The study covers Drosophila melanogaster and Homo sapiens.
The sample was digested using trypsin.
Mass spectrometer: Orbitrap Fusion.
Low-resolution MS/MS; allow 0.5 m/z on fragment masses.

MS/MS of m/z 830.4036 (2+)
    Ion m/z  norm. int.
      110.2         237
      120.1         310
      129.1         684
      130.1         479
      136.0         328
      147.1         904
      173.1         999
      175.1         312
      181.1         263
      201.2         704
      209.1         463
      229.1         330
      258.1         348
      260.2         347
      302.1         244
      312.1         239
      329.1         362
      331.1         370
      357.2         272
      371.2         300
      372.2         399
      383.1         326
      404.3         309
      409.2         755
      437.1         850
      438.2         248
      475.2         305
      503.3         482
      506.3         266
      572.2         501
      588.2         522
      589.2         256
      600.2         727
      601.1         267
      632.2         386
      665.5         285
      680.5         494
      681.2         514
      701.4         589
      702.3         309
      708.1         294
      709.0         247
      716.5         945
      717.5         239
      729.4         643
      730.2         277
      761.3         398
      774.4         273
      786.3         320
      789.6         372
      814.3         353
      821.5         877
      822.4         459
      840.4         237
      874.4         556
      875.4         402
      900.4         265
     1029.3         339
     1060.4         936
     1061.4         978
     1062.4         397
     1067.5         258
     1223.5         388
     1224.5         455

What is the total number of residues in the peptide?
14 residues.

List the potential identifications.
IDAHYWLEEGDALK, confident

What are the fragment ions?
110.2 imm H | 136.0 imm Y | 147.1 y1 | 201.2 a2 | 229.1 b2 | 260.2 y2 | 331.1 y3 | 409.2 a4 | 437.1 b4 | 438.2 b4 iso1 | 503.3 y5 | 600.2 b5 | 601.1 b5 iso1 | 632.2 y6 | 665.5 b11 2+ | 716.5 y12 2+ | 761.3 y7 | 786.3 b6 | 821.5 parent-H2O 2+ | 874.4 y8 | 875.4 y8 iso1 | 1060.4 y9 | 1223.5 y10

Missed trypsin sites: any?
Missed cleavages: none.

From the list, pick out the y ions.
y1, y2, y3, y5, y6, y7, y8, y9, y10 and y12.

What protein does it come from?
CG9273-PA (CG9273, C0MJ04, Drosophila melanogaster), residues 80 to 93 (shared; other genes: 1).